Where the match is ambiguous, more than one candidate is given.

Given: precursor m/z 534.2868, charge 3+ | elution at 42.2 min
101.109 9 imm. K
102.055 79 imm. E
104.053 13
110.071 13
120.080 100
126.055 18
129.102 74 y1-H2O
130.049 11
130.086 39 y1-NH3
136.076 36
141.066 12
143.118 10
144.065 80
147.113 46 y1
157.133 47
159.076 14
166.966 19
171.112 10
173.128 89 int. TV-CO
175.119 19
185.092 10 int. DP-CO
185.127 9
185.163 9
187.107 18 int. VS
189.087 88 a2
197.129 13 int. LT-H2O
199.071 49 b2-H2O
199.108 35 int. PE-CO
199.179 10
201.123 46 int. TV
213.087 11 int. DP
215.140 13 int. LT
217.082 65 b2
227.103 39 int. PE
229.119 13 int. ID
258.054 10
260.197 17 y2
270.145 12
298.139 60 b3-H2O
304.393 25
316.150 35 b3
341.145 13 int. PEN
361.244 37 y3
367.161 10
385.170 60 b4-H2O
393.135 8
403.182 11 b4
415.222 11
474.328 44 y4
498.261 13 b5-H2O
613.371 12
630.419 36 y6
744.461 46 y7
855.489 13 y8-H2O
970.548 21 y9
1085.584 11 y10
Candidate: DTVSIDPENGVLTLK
Chance of being right: 99%
Formula: C69H117N17O26 | Bond coverage: 11 of 14 | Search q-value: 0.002 | Measured neutral mass: 1599.839 Da | Stretches of unproven order: D1-T2, P7-E8, G10-V11

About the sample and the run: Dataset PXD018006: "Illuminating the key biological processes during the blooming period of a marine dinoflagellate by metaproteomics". Species: Prorocentrum donghaiense. Trypsin digestion, Strata-X C18 desalting, high-pH reversed-phase fractionation into 10 fractions, each analysed twice by nano-LC-MS/MS on a Q Exactive HF, data-dependent top-30 acquisition, label-free. Conditions of this sample: material: cells (field phytoplankton); setting: coastal sea, dinoflagellate bloom area; extract: tryptic peptides, high-pH reversed-phase fraction. The peptides result from digestion with trypsin. The instrument in this experiment was Q Exactive HF; ions were fragmented by HCD.